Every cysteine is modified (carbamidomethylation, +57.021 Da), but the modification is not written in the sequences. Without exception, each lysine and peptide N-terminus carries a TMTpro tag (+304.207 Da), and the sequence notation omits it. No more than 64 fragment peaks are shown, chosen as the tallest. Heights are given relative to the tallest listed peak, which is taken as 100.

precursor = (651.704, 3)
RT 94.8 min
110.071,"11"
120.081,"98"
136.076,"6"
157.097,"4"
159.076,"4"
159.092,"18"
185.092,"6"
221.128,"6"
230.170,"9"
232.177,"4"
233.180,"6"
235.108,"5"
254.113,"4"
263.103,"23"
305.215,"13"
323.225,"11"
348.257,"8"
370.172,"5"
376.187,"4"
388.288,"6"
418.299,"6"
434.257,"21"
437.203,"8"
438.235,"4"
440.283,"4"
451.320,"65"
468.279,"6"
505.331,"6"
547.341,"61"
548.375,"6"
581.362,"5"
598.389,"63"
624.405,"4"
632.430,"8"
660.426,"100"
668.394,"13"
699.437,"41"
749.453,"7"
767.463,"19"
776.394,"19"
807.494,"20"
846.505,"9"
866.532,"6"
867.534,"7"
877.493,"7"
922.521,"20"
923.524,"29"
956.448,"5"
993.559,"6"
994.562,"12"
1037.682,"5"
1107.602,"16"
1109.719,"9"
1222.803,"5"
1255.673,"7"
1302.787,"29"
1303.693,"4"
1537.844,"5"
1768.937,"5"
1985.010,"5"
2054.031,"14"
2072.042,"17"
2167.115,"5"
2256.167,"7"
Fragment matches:
mz,ion
451.320,y1+ +K
598.389,y2+ +F
699.437,y3+ +T
846.505,y4+ +F
434.257,b1+ +E
547.341,b2+ +L
660.426,b3+ +I
807.494,b4+ +F
922.521,b5+ +D
993.559,b6+ +A
1107.602,b7+ +N
581.362,y2-NH3+
632.430,a3+
235.108,int. FD-CO
263.103,int. FD
376.187,int. IFD
120.081,Imm-F
305.215,whole tag
Candidate peptides:
#1 ELIFDANFTFK 99%
PTMs: only the fixed ones
Elemental formula: C81[13C]14H143N15[15N]4O24
Calculated mass: 1952.0904 Da
Explained intensity: 60%
Bonds covered: 10 of 10
Observed mass: 1952.090 Da
Order taken from the database: none

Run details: The origin of the sample is Rattus norvegicus. The sample: material: hippocampus; time: aged (70 weeks old at start); tmt mix: ethanol gavage and water gavage rats; fraction: 11. The protein sample was treated with trypsin for digestion. Mass spectrometer used: Q Exactive HF.